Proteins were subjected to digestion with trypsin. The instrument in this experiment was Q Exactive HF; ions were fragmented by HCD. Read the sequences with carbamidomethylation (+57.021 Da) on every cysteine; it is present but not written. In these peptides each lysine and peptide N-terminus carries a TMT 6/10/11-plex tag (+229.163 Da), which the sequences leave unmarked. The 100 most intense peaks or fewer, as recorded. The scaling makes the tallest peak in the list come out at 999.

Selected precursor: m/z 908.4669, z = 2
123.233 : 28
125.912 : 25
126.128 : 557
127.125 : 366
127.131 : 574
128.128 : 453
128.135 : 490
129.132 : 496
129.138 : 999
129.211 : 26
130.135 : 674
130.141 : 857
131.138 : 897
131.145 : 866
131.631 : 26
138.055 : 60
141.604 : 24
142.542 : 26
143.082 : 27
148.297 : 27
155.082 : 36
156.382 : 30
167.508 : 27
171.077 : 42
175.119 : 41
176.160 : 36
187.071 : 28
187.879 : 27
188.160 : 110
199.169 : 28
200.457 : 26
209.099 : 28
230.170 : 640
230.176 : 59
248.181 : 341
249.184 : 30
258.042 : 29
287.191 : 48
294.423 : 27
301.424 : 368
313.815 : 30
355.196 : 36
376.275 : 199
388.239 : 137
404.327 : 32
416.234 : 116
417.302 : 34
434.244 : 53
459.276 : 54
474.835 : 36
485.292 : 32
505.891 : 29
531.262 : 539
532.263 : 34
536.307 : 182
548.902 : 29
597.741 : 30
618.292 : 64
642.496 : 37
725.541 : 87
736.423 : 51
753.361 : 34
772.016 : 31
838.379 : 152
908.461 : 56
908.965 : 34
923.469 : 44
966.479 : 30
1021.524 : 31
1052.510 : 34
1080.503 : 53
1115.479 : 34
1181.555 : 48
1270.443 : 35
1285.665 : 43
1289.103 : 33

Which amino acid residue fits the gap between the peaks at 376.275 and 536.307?
Observed 160.032, residue mass 160.031, matched to cysteine (C) with carbamidomethylation.

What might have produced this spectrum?
GEN[Deamidated]SYGLETVCK
Assignment confidence: very strong

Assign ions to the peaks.
reporter (126.128), reporter (127.125), reporter (127.131), reporter (128.128), reporter (128.135), reporter (129.132), reporter (129.138), reporter (130.135), reporter (130.141), reporter (131.138), reporter (131.145), whole tag (230.170), b1 (287.191), y1 (376.275), a2 (388.239), b2 (416.234), b3 (531.262), b3 isotope (532.263), y2 (536.307), b4 (618.292), y4 (736.423), b6 (838.379), parent++ (908.461), parent++ isotope (908.965), a8 (1052.510), b8 (1080.503), b9 (1181.555), y9 (1285.665)

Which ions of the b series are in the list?
b1, b2, b3, b4, b6, b8 and b9.